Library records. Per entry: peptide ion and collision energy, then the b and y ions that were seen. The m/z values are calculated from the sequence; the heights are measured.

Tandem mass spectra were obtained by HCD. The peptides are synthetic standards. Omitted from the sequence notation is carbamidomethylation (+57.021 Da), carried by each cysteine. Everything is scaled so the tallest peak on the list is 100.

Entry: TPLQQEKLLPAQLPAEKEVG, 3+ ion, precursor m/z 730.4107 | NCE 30
mz[175.108]=7 (y2)
mz[199.108]=15 (b2)
mz[304.150]=2 (y3)
mz[312.192]=12 (b3)
mz[365.193]=39 (y7^2)
mz[413.227]=2 (b7^2)
mz[421.735]=4 (y8^2)
mz[432.245]=14 (y4)
mz[440.250]=14 (b4)
mz[469.769]=20 (b8^2)
mz[526.311]=14 (b9^2)
mz[561.288]=12 (y5)
mz[568.309]=8 (b5)
mz[569.809]=20 (y11^2)
mz[574.837]=4 (b10^2)
mz[610.356]=7 (b11^2)
mz[626.351]=8 (y12^2)
mz[632.325]=7 (y6)
mz[674.385]=27 (b12^2)
mz[697.352]=14 (b6)
mz[729.378]=100 (y7)
mz[730.927]=18 (b13^2)
mz[814.972]=2 (b15^2)
mz[825.446]=12 (b7)
mz[842.462]=17 (y8)
mz[875.491]=1 (y16^2)
mz[879.493]=3 (b16^2)
mz[938.531]=17 (b8)
mz[939.520]=10 (y17^2)
mz[970.520]=3 (y9)
mz[996.062]=2 (y18^2)
mz[1008.062]=3 (b18^2)
mz[1041.557]=5 (y10)
mz[1051.615]=32 (b9)
mz[1138.610]=20 (y11)
mz[1219.704]=3 (b11)
mz[1251.694]=1 (y12)
mz[1347.763]=3 (b12)
mz[1460.847]=4 (b13)

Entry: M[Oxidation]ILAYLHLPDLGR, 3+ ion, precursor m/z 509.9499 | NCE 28
mz[175.119]=2 (y1)
mz[232.140]=1 (y2)
mz[261.127]=21 (b2)
mz[279.156]=8 (y5^2)
mz[335.698]=2 (y6^2)
mz[345.224]=24 (y3)
mz[374.211]=13 (b3)
mz[404.227]=20 (y7^2)
mz[429.731]=15 (b7^2)
mz[445.248]=2 (b4)
mz[460.251]=3 (y4)
mz[460.769]=13 (y8^2)
mz[486.273]=4 (b8^2)
mz[542.301]=21 (y9^2)
mz[557.304]=95 (y5)
mz[577.819]=43 (y10^2)
mz[608.311]=3 (b5)
mz[634.362]=100 (y11^2)
mz[670.388]=27 (y6)
mz[690.904]=12 (y12^2)
mz[721.395]=5 (b6)
mz[807.447]=18 (y7)
mz[858.454]=2 (b7)
mz[920.531]=4 (y8)
mz[1083.595]=2 (y9)

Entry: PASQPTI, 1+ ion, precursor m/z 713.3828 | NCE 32
mz[132.102]=2 (y1)
mz[169.097]=43 (b2)
mz[233.150]=19 (y2)
mz[256.129]=34 (b3)
mz[330.202]=100 (y3)
mz[384.188]=92 (b4)
mz[458.261]=3 (y4)
mz[481.241]=9 (b5)
mz[582.288]=6 (b6)

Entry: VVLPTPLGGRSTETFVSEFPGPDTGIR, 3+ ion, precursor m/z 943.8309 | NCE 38
mz[175.119]=30 (y1)
mz[199.144]=81 (b2)
mz[288.203]=2 (y2)
mz[312.228]=4 (b3)
mz[329.680]=5 (y6^2)
mz[345.224]=7 (y3)
mz[406.717]=11 (y8^2)
mz[446.272]=100 (y4)
mz[480.251]=1 (y9^2)
mz[561.299]=5 (y5)
mz[658.352]=13 (y6)
mz[715.373]=28 (y7)
mz[812.426]=97 (y8)
mz[959.495]=23 (y9)
mz[1055.514]=2 (y20^2)
mz[1088.537]=6 (y10)
mz[1160.582]=9 (y22^2)
mz[1175.569]=20 (y11)
mz[1211.106]=2 (y23^2)
mz[1259.632]=12 (y24^2)
mz[1271.645]=1 (b25^2)
mz[1274.638]=5 (y12)
mz[1316.174]=1 (y25^2)
mz[1421.706]=2 (y13)
mz[1522.754]=3 (y14)

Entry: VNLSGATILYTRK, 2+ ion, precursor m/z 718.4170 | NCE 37
mz[147.113]=19 (y1)
mz[214.119]=100 (b2)
mz[303.214]=6 (y2)
mz[327.203]=11 (b3)
mz[404.262]=10 (y3)
mz[542.293]=6 (b6)
mz[555.319]=7 (y10^2)
mz[567.325]=18 (y4)
mz[680.409]=28 (y5)
mz[793.493]=19 (y6)
mz[894.541]=40 (y7)
mz[965.578]=12 (y8)
mz[1022.599]=57 (y9)
mz[1109.631]=79 (y10)
mz[1222.715]=17 (y11)
mz[1336.758]=6 (y12)

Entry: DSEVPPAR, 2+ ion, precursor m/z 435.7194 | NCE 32
mz[175.119]=5 (y1)
mz[203.066]=8 (b2)
mz[220.634]=13 (y4^2)
mz[332.109]=16 (b3)
mz[343.209]=7 (y3)
mz[431.177]=1 (b4)
mz[440.262]=100 (y4)
mz[539.330]=17 (y5)
mz[668.373]=8 (y6)

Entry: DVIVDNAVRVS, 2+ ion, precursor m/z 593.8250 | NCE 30
mz[106.050]=2 (y1)
mz[205.118]=4 (y2)
mz[215.103]=90 (b2)
mz[328.187]=64 (b3)
mz[361.219]=22 (y3)
mz[427.255]=6 (b4)
mz[430.235]=2 (y8^2)
mz[460.288]=17 (y4)
mz[486.777]=4 (y9^2)
mz[491.769]=1 (b9^2)
mz[531.325]=11 (y5)
mz[541.304]=1 (b10^2)
mz[645.368]=37 (y6)
mz[727.362]=5 (b7)
mz[760.395]=99 (y7)
mz[859.463]=100 (y8)
mz[972.547]=31 (y9)
mz[982.532]=5 (b9)

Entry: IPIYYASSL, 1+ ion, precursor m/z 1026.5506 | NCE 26
mz[211.144]=31 (b2)
mz[219.134]=2 (y2)
mz[306.166]=6 (y3)
mz[324.228]=28 (b3)
mz[377.203]=8 (y4)
mz[487.292]=72 (b4)
mz[540.266]=18 (y5)
mz[650.355]=75 (b5)
mz[703.330]=37 (y6)
mz[721.392]=100 (b6)
mz[808.424]=38 (b7)
mz[816.414]=2 (y7)
mz[895.456]=20 (b8)
mz[913.467]=34 (y8)

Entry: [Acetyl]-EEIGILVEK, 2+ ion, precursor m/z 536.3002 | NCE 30
mz[147.113]=23 (y1)
mz[276.155]=11 (y2)
mz[301.103]=38 (b2)
mz[375.224]=14 (y3)
mz[386.252]=4 (y7^2)
mz[414.187]=8 (b3)
mz[471.209]=14 (b4)
mz[488.308]=41 (y4)
mz[584.293]=5 (b5)
mz[601.392]=10 (y5)
mz[658.413]=100 (y6)
mz[771.497]=32 (y7)
mz[900.540]=23 (y8)